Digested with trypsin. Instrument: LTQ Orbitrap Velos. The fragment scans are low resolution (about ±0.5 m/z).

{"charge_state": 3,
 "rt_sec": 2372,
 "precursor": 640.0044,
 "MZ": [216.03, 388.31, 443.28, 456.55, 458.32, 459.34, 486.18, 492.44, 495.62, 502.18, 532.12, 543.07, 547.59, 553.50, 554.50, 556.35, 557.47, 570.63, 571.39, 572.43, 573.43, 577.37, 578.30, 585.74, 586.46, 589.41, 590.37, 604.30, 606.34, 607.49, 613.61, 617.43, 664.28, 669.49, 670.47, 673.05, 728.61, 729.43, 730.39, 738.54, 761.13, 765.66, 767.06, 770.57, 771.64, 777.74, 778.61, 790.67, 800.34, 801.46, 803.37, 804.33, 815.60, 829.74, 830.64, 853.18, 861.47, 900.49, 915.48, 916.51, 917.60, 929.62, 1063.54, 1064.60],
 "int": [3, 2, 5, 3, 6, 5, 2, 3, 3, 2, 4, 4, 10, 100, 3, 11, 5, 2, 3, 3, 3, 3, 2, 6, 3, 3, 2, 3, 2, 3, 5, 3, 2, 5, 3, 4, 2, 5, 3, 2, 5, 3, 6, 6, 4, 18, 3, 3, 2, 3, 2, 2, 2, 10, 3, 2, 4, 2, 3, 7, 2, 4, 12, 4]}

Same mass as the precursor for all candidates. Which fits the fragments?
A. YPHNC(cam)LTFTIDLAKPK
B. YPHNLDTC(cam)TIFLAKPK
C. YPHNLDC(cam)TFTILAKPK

C
Per candidate, the matched b and y ions number 5 for A, 8 for B and 11 for C.

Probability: 0.99
Peaks accounted for: 443.28: y_4 | 547.59: y_14-H2O 3+ | 553.50: y_14 3+ | 556.35: y_5 | 557.47: y_5 isotope | 669.49: y_6 | 738.54: b_12 2+ | 770.57: y_7 | 771.64: y_7 isotope | 829.74: y_14 2+